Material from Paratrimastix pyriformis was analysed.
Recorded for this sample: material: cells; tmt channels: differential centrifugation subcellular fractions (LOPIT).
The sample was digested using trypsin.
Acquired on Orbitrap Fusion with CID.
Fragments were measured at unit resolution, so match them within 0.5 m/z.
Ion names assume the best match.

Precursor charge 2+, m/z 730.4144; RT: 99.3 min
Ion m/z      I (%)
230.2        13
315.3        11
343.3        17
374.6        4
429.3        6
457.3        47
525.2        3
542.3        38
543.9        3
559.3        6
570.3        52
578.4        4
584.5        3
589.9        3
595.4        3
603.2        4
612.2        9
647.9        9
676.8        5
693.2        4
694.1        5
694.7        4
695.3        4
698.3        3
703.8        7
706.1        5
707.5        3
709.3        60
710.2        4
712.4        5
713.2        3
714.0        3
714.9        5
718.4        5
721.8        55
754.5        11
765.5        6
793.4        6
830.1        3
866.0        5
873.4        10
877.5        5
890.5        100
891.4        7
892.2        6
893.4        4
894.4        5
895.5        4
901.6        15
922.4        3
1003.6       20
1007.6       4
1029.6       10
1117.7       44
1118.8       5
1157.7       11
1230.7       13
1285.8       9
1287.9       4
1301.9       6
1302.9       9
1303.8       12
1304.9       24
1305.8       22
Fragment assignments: 559.3 (y4) | 793.4 (y6 +SF) | 890.5 (y7 +P) | 1003.6 (y8 +L) | 1117.7 (y9 +N) | 343.3 (b1 +[TMT6plex]-L) | 457.3 (b2 +N) | 570.3 (b3 +L) | 754.5 (b5 +PS) | 901.6 (b6 +F) | 1029.6 (b7 +Q) | 1157.7 (b8 +Q) | 1285.8 (b9 +Q) | 315.3 (a1) | 429.3 (a2) | 542.3 (a3 or y4-17) | 721.8 (parent-18^2) | 891.4 (y7 isotope) | 1118.8 (y9 isotope)
Proposed sequence: [TMT6plex]-LNLPSFQQQR
Posterior probability: 0.99
Mods: a TMT 6/10/11-plex tag on the N-terminus; Molecular formula: C62[13C]4H107N18[15N]O18; Precursor error: -0.2 ppm; Explained intensity: 59%